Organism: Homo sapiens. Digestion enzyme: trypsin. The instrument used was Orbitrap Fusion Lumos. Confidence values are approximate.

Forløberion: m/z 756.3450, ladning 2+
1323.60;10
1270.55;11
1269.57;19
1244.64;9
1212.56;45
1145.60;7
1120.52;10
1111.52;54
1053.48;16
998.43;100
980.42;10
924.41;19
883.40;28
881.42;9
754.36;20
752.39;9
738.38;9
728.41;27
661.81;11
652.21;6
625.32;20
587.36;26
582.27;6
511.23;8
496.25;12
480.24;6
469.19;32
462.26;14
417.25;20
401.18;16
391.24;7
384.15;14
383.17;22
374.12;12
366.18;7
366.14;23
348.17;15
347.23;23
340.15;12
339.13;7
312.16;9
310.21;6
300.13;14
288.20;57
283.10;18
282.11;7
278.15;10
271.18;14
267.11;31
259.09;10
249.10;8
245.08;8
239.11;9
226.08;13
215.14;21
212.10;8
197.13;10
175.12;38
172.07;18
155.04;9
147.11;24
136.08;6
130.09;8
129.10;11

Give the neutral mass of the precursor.
In daltons, 1510.675, from (m/z − 1.00728) × 2.

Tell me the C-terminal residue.
Residue: lysine (K).

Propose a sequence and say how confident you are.
GNQTIDEEYDSIK
Confidence: 0.99

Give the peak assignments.
129.10: y1-H2O, 130.09: y1-NH3, 136.08: imm Y, 147.11: y1, 155.04: b2-NH3, 172.07: b2, 197.13: int(TI-H2O), 215.14: int(TI), 245.08: int(DE), 259.09: int(EE), 283.10: b3-NH3, 300.13: b3, 347.23: y3, 374.12: int(DEE), 383.17: b4-H2O, 384.15: b4-NH3, 401.18: b4, 462.26: y4, 496.25: b5-H2O, 625.32: y5, 661.81: y11-H2O^2, 754.36: y6, 883.40: y7, 980.42: y8-H2O, 998.43: y8, 1111.52: y9, 1212.56: y10, 1323.60: y11-NH3